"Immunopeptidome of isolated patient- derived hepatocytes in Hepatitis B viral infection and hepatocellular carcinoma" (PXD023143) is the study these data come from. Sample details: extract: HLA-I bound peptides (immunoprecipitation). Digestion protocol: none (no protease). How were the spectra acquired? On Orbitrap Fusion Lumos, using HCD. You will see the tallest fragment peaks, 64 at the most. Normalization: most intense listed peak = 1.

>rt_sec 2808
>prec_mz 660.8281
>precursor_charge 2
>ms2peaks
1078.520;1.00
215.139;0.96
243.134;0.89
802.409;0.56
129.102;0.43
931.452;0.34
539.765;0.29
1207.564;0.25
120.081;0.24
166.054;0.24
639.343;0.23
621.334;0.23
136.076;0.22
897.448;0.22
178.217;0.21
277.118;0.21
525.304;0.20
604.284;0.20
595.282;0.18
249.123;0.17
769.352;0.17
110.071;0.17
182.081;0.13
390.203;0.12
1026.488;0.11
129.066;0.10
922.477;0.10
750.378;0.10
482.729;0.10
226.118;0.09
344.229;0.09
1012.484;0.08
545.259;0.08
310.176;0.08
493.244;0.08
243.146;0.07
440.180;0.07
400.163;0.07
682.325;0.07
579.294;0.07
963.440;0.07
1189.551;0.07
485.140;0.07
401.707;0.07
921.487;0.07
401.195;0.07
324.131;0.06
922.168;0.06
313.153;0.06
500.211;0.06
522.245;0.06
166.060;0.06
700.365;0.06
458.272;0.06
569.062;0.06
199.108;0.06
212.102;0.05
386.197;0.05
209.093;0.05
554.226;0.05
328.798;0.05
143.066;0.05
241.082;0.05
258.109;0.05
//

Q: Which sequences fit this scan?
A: IEFEYNKSKY 0.99

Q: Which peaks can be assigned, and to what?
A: 120.081 is immonium F | 136.076 is immonium Y | 182.081 is y1 | 215.139 is a2 | 243.134 is b2 | 243.146 is internal-NK | 249.123 is internal-EF-CO | 277.118 is internal-EF | 310.176 is y2 | 344.229 is internal-KSK | 390.203 is b3 | 401.707 is y6++ | 440.180 is internal-FEY | 458.272 is internal-NKSK | 493.244 is internal-YNKS | 525.304 is y4 | 539.765 is y8++ | 554.226 is internal-FEYN | 595.282 is y9-H2O++ | 604.284 is y9++ | 621.334 is y5-H2O | 639.343 is y5 | 802.409 is y6 | 931.452 is y7 | 1078.520 is y8 | 1189.551 is y9-H2O | 1207.564 is y9

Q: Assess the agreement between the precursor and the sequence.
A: theoretical_mz=660.8272; error=+1.4 ppm.

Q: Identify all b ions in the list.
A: b2 and b3.

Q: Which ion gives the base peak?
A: Peak m/z 1078.520 -> y8: the last 8 residues (FEYNKSKY), charge 1+.